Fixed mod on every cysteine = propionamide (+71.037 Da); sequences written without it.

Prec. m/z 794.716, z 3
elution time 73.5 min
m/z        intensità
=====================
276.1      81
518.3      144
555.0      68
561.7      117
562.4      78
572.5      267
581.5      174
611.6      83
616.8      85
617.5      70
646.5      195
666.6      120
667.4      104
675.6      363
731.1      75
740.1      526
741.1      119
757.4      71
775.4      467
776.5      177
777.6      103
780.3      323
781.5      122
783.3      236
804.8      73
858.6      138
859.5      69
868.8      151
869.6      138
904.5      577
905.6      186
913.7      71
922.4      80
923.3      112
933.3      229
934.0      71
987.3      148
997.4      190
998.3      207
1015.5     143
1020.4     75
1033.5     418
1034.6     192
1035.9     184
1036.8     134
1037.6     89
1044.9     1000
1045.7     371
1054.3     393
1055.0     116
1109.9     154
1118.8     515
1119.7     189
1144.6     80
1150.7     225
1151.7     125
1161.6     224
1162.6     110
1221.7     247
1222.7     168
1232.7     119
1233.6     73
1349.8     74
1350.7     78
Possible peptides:
1. FFDEQIKELAQEEEQEIEK | 99%
PTMs: none
Bonds covered: 15 of 18
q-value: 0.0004
Order not fixed by the main ion series: K7-L9
Explained peaks:
- 1044.9: y17++
- 904.5: y7+
- 740.1: b12++
- 1118.8: b18++
- 775.4: y6+
- 1033.5: y8+
- 1054.3: b17++
- 675.6: b11++
- 780.3: b6+
- 572.5: y9-H2O++
- 1221.7: b10+
- 933.3: b15++
- 1150.7: b9+
- 1161.6: y9+
- 646.5: y5+
- 1034.6: y8+ 13C
- 997.4: b16++
- 905.6: y7+ 13C
- 776.5: y6+ 13C
- 581.5: y9++
- 1222.7: b10+ 13C
- 868.8: b14++
- 987.3: y16++
- 518.3: y4+
- 1015.5: y8-H2O+
- 858.6: y14++
- 1151.7: b9+ 13C
- 781.5: b6+ 13C
- 666.6: b11-H2O++
- 1232.7: y10+
- 1162.6: y9+ 13C
- 616.8: y10++
- 611.6: b10++
- 276.1: y2+
- 922.4: y15++
- 1144.6: y9-NH3+
- 1350.7: b11+ 13C
- 731.1: b12-H2O++
- 1349.8: b11+
- 804.8: b13++
- 1233.6: y10+ 13C
- 913.7: y15-H2O++
- 757.4: y6-H2O+

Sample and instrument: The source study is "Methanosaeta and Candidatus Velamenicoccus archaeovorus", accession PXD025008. Recorded for this sample: run type: fraction series; organism: Methanosaeta and Candidatus Velamenicoccus archaeovorus (enrichment culture); material: cells; medium: methanogenic medium with limonene as carbon source; fraction: gel slice 01. Proteins were digested with trypsin. Instrument used: LTQ Orbitrap Velos. Fragmentation used: CID. The fragment scans are low resolution (about ±0.5 m/z).